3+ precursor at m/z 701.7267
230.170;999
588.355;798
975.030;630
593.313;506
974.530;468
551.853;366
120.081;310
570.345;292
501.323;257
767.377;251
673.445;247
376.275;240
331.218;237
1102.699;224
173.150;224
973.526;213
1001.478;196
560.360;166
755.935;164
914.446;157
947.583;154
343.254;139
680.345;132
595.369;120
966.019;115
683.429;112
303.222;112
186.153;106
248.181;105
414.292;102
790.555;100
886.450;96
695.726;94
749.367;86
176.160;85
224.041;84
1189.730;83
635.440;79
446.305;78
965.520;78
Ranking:
  [TMT6plex]-TFDSSFSPNTGK[TMT6plex]K[TMT6plex] (0.99)
Modifications: a TMT 6/10/11-plex tag on the N-terminus, a TMT 6/10/11-plex tag on K12 and a TMT 6/10/11-plex tag on K13
Precursor error: -1.6 ppm
Cleavages seen: 9 of 12
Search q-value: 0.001
From protein: Non-selective voltage-gated ion channel VDAC1 (Vdac1, Q60932)
Position in protein: 111-123
Taxon: Mus musculus
Measured neutral mass: 2102.158 Da
Residues whose order the peaks leave open: F2-D3, P8-N9, G11-K12
Fragment matches:
m/z 230.17: cleaved tag
m/z 593.31: b(3)
m/z 551.85: y(6)++
m/z 120.08: imm. F
m/z 767.38: b(5)
m/z 376.28: y(1)
m/z 331.22: b(1)
m/z 1102.70: y(6)
m/z 1001.48: b(7)
m/z 755.94: y(10)++
m/z 914.45: b(6)
m/z 680.35: b(4)
m/z 595.37: y(7)++
m/z 303.22: a(1)
m/z 790.56: y(3)
m/z 886.45: a(6)
m/z 695.73: precursor-H2O+++
m/z 749.37: b(5)-H2O
m/z 1189.73: y(7)
m/z 446.31: y(4)++

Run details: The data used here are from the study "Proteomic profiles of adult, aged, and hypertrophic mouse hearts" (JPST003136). Source species: Mus musculus. Left ventricles homogenized and sonicated, trypsin digested, TMT 10-plex labelled, high-pH reversed-phase fractionated; nanoLC on Easy-nLC, 120 min gradient, Q-Exactive HF DDA top 15. The sample: strain: C57BL/6J; material: heart left ventricle. Protein cleavage by trypsin. Tandem mass spectra were obtained by HCD.